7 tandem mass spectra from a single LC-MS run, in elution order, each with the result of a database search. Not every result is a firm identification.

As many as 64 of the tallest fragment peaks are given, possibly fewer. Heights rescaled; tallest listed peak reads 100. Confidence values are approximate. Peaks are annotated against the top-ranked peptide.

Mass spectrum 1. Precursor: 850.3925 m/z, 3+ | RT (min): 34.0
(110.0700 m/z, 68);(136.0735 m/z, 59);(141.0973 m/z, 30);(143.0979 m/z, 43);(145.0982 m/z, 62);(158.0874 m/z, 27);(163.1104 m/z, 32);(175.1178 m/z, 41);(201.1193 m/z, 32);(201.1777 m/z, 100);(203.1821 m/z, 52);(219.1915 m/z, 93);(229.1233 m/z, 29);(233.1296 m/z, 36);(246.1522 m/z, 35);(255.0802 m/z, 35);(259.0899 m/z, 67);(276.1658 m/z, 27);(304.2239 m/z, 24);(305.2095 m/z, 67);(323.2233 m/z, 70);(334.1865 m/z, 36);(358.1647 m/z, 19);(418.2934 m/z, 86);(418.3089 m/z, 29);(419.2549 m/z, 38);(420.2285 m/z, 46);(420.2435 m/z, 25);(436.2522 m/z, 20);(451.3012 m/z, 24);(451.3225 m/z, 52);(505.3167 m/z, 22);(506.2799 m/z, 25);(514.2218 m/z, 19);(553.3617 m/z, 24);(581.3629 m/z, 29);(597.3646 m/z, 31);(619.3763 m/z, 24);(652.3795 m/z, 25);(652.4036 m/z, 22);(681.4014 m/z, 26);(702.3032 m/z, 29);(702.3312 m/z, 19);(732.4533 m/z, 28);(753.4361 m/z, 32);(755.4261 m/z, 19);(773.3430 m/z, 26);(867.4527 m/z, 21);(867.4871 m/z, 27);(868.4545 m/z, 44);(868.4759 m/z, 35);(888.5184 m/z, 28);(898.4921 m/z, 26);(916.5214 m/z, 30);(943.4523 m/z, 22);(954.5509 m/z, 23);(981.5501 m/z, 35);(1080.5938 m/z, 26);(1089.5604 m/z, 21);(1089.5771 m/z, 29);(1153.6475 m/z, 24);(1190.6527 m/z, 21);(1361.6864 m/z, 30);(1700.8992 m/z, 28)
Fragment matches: 136.0735 (imm Y); 175.1178 (y1); 246.1522 (y2); 305.2095 (whole tag); 418.2934 (b1); 553.3617 (a2); 581.3629 (b2); 652.4036 (b3); 702.3032 (y6); 753.4361 (b4); 773.3430 (y7); 888.5184 (a5); 898.4921 (b5-H2O); 916.5214 (b5); 943.4523 (y9)
Match: (itraq8)-IYATYFGGDENAGLAPDN(deam)EAR [90%]

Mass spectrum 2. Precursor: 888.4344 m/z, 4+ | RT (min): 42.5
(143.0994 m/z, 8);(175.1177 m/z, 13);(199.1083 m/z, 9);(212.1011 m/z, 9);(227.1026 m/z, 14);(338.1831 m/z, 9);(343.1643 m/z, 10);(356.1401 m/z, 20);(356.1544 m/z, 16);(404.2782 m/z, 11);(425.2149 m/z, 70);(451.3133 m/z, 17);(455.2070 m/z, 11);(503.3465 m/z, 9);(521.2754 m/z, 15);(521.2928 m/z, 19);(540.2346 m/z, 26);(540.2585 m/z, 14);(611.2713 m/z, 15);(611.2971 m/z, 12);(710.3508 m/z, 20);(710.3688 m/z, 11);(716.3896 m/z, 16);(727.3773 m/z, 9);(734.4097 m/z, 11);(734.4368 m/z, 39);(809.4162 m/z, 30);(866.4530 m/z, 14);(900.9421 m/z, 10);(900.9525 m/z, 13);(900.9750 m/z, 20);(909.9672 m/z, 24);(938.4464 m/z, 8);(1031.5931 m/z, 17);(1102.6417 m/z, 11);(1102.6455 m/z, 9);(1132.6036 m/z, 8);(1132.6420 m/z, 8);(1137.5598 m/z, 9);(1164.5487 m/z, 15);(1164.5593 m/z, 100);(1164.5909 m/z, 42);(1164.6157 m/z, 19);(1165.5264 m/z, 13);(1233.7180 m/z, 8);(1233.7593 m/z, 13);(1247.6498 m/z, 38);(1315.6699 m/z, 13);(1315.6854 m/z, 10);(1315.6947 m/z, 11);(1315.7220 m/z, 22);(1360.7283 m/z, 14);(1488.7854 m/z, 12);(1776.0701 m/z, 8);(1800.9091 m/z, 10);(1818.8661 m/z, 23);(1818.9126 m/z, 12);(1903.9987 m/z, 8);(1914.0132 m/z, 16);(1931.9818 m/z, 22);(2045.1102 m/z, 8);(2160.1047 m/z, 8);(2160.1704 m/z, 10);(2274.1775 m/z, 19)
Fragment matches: 175.1177 (y1); 199.1083 (int. PE-CO); 227.1026 (int. PE); 338.1831 (y2); 425.2149 (y3); 521.2928 (b2); 540.2346 (y4); 611.2713 (y5); 710.3508 (y6); 716.3896 (b11(2+)); 809.4162 (y7); 866.4530 (b14(2+)); 900.9525 (b15-H2O(2+)); 909.9672 (b15(2+)); 938.4464 (y8); 1132.6420 (b8); 1137.5598 (b19(2+)); 1164.5487 (y10); 1247.6498 (b9); 1360.7283 (b10); 1488.7854 (b12); 1800.9091 (b15-H2O); 1818.9126 (b15); 1903.9987 (a16); 1914.0132 (b16-H2O); 1931.9818 (b16); 2045.1102 (b17); 2160.1047 (b18); 2274.1775 (b19)
Match: (itraq8)-TDSRPSIAN(deam)LAGENSIIDNLPEEVVAN(deam)SYR [98%]

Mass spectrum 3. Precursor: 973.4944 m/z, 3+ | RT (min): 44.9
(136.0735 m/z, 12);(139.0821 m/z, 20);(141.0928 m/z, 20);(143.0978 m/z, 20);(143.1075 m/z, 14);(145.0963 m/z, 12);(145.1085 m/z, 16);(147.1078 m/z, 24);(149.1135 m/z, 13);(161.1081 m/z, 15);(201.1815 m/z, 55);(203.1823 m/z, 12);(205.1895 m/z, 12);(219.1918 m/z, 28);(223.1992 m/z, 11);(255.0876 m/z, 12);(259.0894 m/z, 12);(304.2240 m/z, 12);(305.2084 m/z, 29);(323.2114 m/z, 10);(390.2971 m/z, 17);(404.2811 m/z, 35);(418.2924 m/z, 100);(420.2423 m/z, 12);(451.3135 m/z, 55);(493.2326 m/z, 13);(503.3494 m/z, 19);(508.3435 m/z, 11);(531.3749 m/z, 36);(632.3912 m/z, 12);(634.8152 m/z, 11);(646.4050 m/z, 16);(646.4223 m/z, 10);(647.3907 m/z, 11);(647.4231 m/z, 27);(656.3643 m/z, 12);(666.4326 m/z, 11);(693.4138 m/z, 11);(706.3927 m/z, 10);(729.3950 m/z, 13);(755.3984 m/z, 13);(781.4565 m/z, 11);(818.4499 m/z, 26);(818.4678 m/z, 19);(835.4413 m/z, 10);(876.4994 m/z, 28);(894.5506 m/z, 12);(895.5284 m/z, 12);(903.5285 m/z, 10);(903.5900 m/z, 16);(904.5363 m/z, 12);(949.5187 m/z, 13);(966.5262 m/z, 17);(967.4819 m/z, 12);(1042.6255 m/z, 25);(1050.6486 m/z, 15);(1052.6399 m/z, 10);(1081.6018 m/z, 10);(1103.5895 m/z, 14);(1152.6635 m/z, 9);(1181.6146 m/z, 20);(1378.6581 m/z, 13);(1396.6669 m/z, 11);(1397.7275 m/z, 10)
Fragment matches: 404.2811 (b1); 451.3135 (y1); 503.3494 (b2); 508.3435 (y2); 632.3912 (b3); 818.4499 (b5); 967.4819 (y7); 1181.6146 (b8); 1378.6581 (b10-H2O); 1396.6669 (b10)
Match: (itraq8)-VVEGEFTDSQIVVMLGEN(deam)GTGK(itraq8) [50%] or (itraq8)-VVEGEFTDSQIVVMLGENGTGK(itraq8) via the M+1 peak [20%]
A deamidated peptide is hard to tell from a heavier isotope of the unmodified one.

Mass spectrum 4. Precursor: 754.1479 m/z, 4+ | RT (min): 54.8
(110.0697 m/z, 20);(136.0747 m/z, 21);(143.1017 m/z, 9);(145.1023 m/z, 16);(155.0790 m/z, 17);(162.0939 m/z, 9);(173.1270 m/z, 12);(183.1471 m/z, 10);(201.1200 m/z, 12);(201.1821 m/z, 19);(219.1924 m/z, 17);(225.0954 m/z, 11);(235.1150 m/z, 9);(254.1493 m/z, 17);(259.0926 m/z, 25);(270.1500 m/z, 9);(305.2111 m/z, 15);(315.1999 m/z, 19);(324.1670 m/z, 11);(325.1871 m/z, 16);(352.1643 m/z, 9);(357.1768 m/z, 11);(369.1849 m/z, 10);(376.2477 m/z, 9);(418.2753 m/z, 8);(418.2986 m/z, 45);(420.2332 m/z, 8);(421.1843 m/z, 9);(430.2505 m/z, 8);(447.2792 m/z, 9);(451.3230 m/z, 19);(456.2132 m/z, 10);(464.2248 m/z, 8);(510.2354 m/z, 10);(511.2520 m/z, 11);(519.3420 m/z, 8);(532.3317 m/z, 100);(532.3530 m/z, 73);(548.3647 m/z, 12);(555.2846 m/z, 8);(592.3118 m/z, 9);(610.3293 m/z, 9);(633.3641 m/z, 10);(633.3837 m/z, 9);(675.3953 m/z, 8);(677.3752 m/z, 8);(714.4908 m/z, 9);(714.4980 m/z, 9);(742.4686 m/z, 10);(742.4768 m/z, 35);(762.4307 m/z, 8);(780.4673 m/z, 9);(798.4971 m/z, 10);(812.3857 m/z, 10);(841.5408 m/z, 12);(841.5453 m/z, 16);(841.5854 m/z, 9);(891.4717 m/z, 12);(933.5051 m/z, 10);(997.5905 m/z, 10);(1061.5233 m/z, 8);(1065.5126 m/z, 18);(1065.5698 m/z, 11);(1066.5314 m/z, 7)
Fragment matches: 110.0697 (imm H); 136.0747 (imm Y); 254.1493 (int. PGV); 305.2111 (whole tag); 324.1670 (int. VSH); 325.1871 (int. NPL); 352.1643 (y3-NH3); 357.1768 (int. DIAG); 369.1849 (y3); 418.2986 (b1); 456.2132 (y4); 532.3317 (b2); 555.2846 (y5); 742.4768 (b4); 812.3857 (y8); 841.5453 (b5); 997.5905 (b7-H2O); 1065.5126 (y11)
Match: (itraq8)-LNPLVSSLSLYDIAGTPGVAADVSHVN [90%]

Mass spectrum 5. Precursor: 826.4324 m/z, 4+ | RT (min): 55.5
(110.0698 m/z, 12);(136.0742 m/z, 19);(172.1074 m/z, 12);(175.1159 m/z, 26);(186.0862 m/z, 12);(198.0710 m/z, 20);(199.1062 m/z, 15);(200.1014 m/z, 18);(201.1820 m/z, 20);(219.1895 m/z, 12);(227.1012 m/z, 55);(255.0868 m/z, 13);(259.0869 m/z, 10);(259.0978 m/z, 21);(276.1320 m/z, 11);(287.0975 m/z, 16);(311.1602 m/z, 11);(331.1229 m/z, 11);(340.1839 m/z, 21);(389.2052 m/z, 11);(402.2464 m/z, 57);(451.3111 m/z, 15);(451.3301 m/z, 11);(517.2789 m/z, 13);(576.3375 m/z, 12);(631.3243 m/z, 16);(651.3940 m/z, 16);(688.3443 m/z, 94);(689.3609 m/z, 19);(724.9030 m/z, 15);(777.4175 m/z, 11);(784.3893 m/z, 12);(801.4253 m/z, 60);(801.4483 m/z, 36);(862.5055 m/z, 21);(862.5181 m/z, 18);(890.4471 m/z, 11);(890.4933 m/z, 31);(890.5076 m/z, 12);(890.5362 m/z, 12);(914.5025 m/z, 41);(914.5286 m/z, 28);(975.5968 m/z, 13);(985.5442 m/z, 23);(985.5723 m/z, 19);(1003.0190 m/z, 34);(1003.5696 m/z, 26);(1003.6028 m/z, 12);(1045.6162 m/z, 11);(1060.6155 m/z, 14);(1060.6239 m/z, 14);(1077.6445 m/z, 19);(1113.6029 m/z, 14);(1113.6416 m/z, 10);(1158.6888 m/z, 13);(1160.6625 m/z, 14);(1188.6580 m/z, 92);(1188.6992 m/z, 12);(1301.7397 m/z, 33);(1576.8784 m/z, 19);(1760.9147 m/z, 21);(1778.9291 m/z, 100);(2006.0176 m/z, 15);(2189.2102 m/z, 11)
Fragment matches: 172.1074 (int. AQ-CO); 175.1159 (y1); 186.0862 (int. GQ); 199.1062 (int. PE-CO); 200.1014 (int. AQ); 227.1012 (int. PE); 276.1320 (int. FQ); 287.0975 (int. GND); 331.1229 (int. QSD); 389.2052 (b4(2+)); 402.2464 (y3); 517.2789 (y4); 576.3375 (b2); 631.3243 (y5); 688.3443 (y6); 724.9030 (b10(2+)); 777.4175 (b4); 784.3893 (y7-NH3); 801.4253 (y7); 862.5055 (a5); 890.4933 (b5); 914.5025 (y8); 985.5442 (y9); 985.5723 (b6-H2O); 1003.0190 (b15(2+)); 1003.5696 (b6); 1060.6155 (b7); 1113.6029 (y10); 1160.6625 (a8); 1188.6580 (b8); 1301.7397 (b9); 1576.8784 (b11); 1760.9147 (b13-H2O); 1778.9291 (b13)
Match: (itraq8)-RDSNLIGQLFQSDPELAQAILGNDLNR via the M+1 peak [99%]

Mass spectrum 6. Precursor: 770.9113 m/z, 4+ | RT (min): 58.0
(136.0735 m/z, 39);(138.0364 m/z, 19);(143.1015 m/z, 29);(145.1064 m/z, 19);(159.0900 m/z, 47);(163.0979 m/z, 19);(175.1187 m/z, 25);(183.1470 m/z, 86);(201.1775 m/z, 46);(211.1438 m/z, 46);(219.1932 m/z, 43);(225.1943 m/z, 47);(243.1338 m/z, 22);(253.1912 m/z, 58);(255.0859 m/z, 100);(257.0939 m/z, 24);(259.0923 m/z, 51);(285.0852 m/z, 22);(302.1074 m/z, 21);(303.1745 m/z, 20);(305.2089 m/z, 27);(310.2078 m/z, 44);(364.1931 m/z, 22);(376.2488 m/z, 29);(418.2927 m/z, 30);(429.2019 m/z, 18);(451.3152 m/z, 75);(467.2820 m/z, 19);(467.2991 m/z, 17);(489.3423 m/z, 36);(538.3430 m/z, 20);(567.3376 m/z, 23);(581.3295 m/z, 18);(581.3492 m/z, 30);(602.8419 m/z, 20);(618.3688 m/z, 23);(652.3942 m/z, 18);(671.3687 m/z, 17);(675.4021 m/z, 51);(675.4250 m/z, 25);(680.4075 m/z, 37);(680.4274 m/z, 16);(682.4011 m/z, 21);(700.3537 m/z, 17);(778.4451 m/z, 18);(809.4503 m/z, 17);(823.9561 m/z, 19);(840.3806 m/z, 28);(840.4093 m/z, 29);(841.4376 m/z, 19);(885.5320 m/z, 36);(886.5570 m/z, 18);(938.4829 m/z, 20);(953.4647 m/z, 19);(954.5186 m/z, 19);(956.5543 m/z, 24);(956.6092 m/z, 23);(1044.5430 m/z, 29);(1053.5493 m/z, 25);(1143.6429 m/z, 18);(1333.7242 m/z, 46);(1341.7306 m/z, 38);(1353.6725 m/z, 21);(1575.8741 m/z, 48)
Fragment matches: nothing assigned
Match: none found

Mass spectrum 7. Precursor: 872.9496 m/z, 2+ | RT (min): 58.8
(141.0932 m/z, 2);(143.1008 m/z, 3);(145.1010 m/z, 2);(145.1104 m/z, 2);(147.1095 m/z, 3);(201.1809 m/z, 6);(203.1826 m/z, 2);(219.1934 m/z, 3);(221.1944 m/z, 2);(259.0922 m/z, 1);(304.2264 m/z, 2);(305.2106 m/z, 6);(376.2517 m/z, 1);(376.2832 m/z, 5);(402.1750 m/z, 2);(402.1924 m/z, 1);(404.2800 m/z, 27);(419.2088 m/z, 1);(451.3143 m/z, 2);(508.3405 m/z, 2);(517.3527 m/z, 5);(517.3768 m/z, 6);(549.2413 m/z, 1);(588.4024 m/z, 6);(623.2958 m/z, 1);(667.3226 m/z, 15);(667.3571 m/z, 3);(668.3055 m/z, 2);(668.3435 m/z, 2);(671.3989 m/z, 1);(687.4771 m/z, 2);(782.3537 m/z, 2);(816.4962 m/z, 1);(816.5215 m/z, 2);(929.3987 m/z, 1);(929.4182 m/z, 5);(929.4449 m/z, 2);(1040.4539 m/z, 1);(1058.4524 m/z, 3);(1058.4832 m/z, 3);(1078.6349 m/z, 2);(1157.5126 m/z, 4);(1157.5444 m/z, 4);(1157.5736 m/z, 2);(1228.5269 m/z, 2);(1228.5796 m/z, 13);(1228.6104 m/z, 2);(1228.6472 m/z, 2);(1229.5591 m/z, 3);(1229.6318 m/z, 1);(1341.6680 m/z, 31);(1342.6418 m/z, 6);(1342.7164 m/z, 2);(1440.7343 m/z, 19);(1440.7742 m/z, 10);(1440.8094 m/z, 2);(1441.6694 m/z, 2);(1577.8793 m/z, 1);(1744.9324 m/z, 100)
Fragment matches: 376.2832 (a1); 402.1750 (y3-NH3); 404.2800 (b1); 419.2088 (y3); 517.3768 (b2); 549.2413 (y4-NH3); 588.4024 (b3); 667.3226 (y5); 687.4771 (b4); 782.3537 (y6); 816.5215 (b5); 929.4182 (y7); 1040.4539 (y8-H2O); 1058.4524 (y8); 1078.6349 (b7); 1157.5126 (y9); 1228.5796 (y10); 1341.6680 (y11); 1744.9324 (precursor)
Match: (itraq8)-VIAVEFDTFFD(-h2o)R [80%]

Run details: Organism(s): Arachis hypogaea. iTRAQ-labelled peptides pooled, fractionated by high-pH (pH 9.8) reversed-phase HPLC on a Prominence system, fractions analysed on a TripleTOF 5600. Sample conditions: run type: fraction series; material: shell; extract: high-pH reversed-phase peptide fraction; itraq channels: mixed treatment conditions. Enzyme: trypsin. MS/MS acquired on TripleTOF 5600.